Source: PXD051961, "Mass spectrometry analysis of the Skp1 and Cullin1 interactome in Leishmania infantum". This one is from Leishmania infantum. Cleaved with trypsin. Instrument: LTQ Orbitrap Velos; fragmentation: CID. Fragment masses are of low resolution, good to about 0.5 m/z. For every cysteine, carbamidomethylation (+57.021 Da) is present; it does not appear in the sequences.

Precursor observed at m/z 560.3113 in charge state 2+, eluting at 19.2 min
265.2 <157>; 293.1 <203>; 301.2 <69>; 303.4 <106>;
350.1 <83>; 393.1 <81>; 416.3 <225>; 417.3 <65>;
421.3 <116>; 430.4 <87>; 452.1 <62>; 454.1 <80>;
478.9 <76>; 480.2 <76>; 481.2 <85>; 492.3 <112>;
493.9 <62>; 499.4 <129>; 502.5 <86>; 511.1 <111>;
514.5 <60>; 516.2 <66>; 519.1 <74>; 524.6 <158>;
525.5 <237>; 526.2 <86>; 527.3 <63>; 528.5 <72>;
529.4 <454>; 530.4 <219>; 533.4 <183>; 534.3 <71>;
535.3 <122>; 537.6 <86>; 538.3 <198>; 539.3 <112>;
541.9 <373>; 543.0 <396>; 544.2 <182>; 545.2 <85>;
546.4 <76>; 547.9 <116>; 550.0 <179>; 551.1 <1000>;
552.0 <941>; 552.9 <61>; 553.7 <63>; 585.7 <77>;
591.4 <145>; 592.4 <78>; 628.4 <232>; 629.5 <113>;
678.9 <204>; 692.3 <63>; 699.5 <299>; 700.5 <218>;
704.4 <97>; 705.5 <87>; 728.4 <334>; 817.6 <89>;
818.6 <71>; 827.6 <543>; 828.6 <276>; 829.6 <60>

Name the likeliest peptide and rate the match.
YEGAAVLIQR (prob. 99%)

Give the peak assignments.
551.1	parent-H2O 2+
827.6	y8
529.4	y4
699.5	y6
828.6	y8 M+1
628.4	y5
416.3	y3
293.1	b2
265.2	a2
591.4	b6
421.3	b4
629.5	y5 M+1
492.3	b5
303.4	y2
704.4	b7
817.6	b8
350.1	b3
393.1	a4
478.9	y9 2+
417.3	y3 M+1